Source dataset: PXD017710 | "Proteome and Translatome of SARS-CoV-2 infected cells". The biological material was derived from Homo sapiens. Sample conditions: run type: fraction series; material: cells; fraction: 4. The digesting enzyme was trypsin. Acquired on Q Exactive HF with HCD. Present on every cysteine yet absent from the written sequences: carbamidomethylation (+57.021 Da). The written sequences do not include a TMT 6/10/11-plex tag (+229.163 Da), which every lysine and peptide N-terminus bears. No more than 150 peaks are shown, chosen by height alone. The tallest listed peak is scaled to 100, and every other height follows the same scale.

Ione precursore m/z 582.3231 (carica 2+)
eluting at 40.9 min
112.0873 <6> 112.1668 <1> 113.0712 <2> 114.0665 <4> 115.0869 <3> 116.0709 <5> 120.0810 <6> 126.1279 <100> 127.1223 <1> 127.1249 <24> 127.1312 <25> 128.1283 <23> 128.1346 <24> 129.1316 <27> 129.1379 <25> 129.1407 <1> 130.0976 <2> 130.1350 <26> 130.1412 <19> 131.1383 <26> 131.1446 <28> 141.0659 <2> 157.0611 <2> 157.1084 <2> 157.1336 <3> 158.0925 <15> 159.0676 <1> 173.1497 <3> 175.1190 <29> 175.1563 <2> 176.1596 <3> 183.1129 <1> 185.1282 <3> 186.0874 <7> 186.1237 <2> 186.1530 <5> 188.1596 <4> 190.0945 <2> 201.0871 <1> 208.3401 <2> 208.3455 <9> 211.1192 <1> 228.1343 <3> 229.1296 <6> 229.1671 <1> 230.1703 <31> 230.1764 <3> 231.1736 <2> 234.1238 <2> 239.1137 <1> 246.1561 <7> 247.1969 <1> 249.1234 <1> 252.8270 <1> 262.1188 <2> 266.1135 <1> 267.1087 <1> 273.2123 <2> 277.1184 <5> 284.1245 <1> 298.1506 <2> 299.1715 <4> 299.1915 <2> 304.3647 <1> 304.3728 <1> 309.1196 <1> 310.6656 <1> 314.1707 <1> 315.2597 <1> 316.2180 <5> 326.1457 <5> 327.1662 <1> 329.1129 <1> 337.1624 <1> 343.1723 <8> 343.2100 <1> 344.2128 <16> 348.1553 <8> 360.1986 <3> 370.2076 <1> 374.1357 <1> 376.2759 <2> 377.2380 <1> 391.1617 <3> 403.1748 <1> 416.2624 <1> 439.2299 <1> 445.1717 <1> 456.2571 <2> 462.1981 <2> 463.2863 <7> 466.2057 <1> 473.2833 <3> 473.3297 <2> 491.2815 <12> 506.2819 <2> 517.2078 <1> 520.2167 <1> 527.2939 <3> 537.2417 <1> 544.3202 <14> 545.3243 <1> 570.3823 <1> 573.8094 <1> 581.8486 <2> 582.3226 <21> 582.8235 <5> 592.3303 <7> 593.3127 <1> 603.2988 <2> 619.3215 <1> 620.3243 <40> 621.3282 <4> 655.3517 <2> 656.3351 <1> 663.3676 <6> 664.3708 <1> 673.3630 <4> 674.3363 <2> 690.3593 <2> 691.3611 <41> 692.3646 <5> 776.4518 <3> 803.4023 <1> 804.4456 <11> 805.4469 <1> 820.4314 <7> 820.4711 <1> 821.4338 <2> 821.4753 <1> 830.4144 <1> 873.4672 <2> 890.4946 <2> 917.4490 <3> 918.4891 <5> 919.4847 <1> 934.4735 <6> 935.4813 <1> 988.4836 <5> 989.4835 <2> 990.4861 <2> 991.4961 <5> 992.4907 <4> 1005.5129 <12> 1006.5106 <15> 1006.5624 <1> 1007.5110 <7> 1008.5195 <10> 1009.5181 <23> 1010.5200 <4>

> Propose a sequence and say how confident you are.
NFEALNAR
Confidence: 0.99

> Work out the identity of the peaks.
126.1279 -> reporter; 691.3611 -> b4; 620.3243 -> b3; 230.1703 -> cleaved tag; 175.1190 -> y1; 131.1446 -> reporter; 129.1316 -> reporter; 130.1350 -> reporter; 131.1383 -> reporter; 127.1312 -> reporter; 129.1379 -> reporter; 128.1346 -> reporter; 127.1249 -> reporter; 128.1283 -> reporter; 582.3226 -> precursor++; 130.1412 -> reporter; 344.2128 -> b1; 158.0925 -> y1-NH3; 544.3202 -> y5; 491.2815 -> b2; 804.4456 -> b5; 343.1723 -> y3-NH3; 348.1553 -> internal FEA; 592.3303 -> a3; 463.2863 -> a2; 246.1561 -> y2; 820.4314 -> y7; 186.0874 -> internal NA; 229.1296 -> y2-NH3; 120.0810 -> F immonium; 112.0873 -> R-NH3 immonium; 663.3676 -> a4; 316.2180 -> a1; 918.4891 -> b6; 277.1184 -> internal FE; 582.8235 -> precursor++ iso1; 692.3646 -> b4 iso1; 673.3630 -> y6; 299.1715 -> internal ALN; 621.3282 -> b3 iso1; 473.2833 -> y4; 776.4518 -> a5; 185.1282 -> internal AL; 527.2939 -> y5-NH3; 157.1336 -> internal AL-CO; 360.1986 -> y3; 228.1343 -> internal LN; 603.2988 -> b3-NH3; 231.1736 -> cleaved tag iso1; 890.4946 -> a6; 674.3363 -> b4-NH3; 821.4338 -> y7 iso1; 157.1084 -> y1-H2O; 655.3517 -> y6-H2O; 456.2571 -> y4-NH3; 127.1223 -> reporter; 919.4847 -> b6 iso1; 249.1234 -> internal FE-CO; 805.4469 -> b5 iso1; 573.8094 -> precursor-NH3++; 656.3351 -> y6-NH3; 803.4023 -> y7-NH3; 370.2076 -> internal ALNA; 129.1407 -> reporter; 314.1707 -> internal EAL; 201.0871 -> internal EA; 545.3243 -> y5 iso1; 664.3708 -> a4 iso1

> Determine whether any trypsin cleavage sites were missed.
No, none.

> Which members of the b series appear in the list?
b1, b2, b3, b4, b5 and b6.